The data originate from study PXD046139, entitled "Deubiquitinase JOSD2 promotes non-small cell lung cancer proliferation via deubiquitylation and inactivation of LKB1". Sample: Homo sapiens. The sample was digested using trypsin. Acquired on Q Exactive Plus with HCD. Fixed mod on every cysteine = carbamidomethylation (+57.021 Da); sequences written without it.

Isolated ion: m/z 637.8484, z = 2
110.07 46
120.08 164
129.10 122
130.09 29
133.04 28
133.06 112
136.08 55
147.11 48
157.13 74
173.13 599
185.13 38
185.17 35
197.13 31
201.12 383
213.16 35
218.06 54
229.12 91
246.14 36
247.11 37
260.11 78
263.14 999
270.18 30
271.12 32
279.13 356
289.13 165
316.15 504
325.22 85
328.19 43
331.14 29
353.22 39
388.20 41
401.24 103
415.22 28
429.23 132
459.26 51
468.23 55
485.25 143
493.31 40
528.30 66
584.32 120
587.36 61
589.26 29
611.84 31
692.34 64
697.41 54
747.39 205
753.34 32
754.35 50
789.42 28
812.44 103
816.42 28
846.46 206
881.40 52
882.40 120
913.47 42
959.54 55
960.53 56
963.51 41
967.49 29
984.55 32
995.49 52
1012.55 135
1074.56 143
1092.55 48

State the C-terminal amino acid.
F, phenylalanine.

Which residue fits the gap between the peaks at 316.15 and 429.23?
The difference is 113.08, which corresponds to leucine or isoleucine (L/I), residue mass 113.08.

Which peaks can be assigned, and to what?
  263.14 y2+
  459.26 y4+
  587.36 y5+
  747.39 y6+
  846.46 y7+
  959.54 y8+
  1074.56 y9+
  201.12 b2+
  316.15 b3+
  429.23 b4+
  528.30 b5+
  913.47 b8+
  1012.55 b9+
  415.22 y7-NH3++
  173.13 a2+
  401.24 a4+
  185.17 internal IV-CO
  197.13 internal PV
  213.16 internal IV
  229.12 internal LD
  260.11 internal VC
  289.13 internal CK
  325.22 internal KPV
  328.19 internal DIV
  388.20 internal VCK
  485.25 internal VCKP
  120.08 immonium F
  133.04 immonium C(cam)

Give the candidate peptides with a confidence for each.
SLDIVCKPVPF
Certainty: 0.90

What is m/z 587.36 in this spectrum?
m/z 587.36 represents y5+, namely the last 5 residues (KPVPF), charge 1+.

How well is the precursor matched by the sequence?
Calculated m/z: 637.8443; error: +6.4 ppm.